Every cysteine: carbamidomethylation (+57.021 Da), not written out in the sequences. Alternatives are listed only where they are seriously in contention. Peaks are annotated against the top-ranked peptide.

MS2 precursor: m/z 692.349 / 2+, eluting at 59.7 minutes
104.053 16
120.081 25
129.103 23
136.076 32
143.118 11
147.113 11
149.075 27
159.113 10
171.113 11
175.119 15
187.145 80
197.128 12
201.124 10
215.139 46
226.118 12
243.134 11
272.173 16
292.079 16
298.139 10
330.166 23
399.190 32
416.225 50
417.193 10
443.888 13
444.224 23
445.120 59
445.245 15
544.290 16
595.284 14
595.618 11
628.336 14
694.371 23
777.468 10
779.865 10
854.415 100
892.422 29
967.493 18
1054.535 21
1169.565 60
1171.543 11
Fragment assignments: 120.081 = imm. F; 136.076 = imm. Y; 175.119 = y1; 187.145 = a2; 197.128 = b2-H2O; 201.124 = internal SI; 215.139 = b2; 226.118 = internal QP; 330.166 = b3; 399.190 = b4-H2O; 416.225 = y4; 417.193 = b4; 544.290 = y5; 854.415 = y7; 967.493 = y8; 1054.535 = y9; 1169.565 = y10
Candidate: TLDSIYFQPGSR
Assignment confidence: confident, 99%
Bond coverage: 7 of 11; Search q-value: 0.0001; Organism: Homo sapiens; Observed mass: 1382.683 Da

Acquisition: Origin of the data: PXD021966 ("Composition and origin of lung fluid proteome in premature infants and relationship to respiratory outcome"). Taxonomy: Homo sapiens. Global proteomics of tracheal aspirate and plasma from intubated extremely premature infants with lung injury, to find the composition and origin of lung fluid proteins and candidate biomarkers of later respiratory outcome. This deposit contains tracheal aspirate and plasma runs from different infants. Conditions of this sample: material: tracheal aspirate; clinical group: intubated premature infant with lung injury. Enzyme used for proteolysis: trypsin. The peptide ions were fragmented by HCD; the mass spectrometer was Q Exactive.